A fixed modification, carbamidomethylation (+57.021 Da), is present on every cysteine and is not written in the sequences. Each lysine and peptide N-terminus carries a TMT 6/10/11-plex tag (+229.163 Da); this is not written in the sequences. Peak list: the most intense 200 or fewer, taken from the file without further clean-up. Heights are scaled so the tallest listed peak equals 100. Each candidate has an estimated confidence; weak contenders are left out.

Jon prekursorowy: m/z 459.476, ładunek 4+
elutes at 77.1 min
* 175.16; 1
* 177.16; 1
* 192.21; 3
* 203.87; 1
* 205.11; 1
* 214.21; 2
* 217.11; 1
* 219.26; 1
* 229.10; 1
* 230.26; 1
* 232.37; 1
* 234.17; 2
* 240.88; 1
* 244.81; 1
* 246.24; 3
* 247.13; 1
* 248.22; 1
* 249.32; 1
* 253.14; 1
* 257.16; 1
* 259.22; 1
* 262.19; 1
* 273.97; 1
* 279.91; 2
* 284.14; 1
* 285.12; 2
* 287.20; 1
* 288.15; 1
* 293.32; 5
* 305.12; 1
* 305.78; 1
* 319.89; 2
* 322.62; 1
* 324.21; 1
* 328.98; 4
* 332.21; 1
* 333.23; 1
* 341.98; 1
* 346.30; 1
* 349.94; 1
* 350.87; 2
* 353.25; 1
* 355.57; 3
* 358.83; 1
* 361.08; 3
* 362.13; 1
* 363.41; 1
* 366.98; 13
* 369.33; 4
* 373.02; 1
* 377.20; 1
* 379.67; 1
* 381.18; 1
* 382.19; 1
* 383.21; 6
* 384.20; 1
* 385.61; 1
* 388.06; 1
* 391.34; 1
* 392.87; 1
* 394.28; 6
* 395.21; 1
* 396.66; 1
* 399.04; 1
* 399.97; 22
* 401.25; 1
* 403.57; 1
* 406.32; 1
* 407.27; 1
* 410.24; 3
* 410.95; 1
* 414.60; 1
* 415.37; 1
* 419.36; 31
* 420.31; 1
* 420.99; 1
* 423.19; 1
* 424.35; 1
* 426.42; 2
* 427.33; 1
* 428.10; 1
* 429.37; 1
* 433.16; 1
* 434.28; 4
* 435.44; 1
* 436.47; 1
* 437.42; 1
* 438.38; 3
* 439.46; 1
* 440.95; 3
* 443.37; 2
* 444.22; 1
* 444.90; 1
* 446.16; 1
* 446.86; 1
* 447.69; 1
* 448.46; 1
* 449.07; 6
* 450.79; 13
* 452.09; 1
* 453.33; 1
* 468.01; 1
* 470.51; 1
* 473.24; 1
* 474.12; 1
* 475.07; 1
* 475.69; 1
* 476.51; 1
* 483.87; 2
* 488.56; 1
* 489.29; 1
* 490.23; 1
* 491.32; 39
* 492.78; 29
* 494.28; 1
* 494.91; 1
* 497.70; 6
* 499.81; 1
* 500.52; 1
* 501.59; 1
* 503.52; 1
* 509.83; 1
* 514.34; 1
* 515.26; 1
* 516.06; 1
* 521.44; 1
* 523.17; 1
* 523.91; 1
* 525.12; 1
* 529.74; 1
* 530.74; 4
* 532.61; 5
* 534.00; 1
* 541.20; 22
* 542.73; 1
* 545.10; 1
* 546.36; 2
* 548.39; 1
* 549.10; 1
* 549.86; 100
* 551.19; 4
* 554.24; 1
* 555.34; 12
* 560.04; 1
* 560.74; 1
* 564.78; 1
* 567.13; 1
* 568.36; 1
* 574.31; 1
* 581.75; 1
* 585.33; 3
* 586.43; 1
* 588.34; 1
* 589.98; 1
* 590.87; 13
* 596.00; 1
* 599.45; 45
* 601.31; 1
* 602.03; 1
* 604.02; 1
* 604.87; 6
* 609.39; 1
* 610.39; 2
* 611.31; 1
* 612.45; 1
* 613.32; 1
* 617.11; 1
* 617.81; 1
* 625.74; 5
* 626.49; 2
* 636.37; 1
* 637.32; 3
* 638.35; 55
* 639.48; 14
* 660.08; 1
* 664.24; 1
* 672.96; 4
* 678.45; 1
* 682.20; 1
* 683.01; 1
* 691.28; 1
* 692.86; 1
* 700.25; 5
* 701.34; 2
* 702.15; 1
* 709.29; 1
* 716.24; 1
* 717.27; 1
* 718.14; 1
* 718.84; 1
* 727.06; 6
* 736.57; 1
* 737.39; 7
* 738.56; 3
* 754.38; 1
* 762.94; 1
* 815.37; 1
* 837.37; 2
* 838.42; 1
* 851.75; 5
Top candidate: GFGFVNFHDSDHAR
Certainty: 99%
Mods: only the fixed ones
Calculated mass: 1833.8750 Da
Matched intensity: 63%
Cleavages seen: 10 of 13
Organism: Paratrimastix pyriformis
Measured neutral mass: 1833.875 Da
Residues whose order the peaks leave open: G1-F2, S10-D11, A13-R14
Ions assigned:
y2: 246.24
y9 3+: 366.98
y3: 383.21
y3 M+1: 384.20
y10 3+: 399.97
y7 2+: 419.36
b2: 434.28
b2 M+1: 435.44
b3: 491.32
y8 2+: 492.78
y9-NH3 2+ or y9-H2O 2+: 541.20
y9 2+: 549.86
y5: 585.33
y5 M+1: 586.43
y10 2+: 599.45
a4: 610.39
b4: 638.35
b4 M+1: 639.48
y11 2+: 672.96
y6: 700.25
b5: 737.39
b5 M+1: 738.56

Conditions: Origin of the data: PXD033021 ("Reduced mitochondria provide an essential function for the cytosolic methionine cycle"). The sample comes from Paratrimastix pyriformis. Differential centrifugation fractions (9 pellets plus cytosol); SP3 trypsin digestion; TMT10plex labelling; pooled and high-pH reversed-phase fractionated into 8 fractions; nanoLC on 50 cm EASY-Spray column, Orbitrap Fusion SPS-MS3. Sample conditions: material: cells; tmt channels: differential centrifugation subcellular fractions (LOPIT). Enzymatic digestion was performed using trypsin. Fragmentation was carried out by CID, with Orbitrap Fusion as the instrument. Fragment tolerance: 0.5 m/z.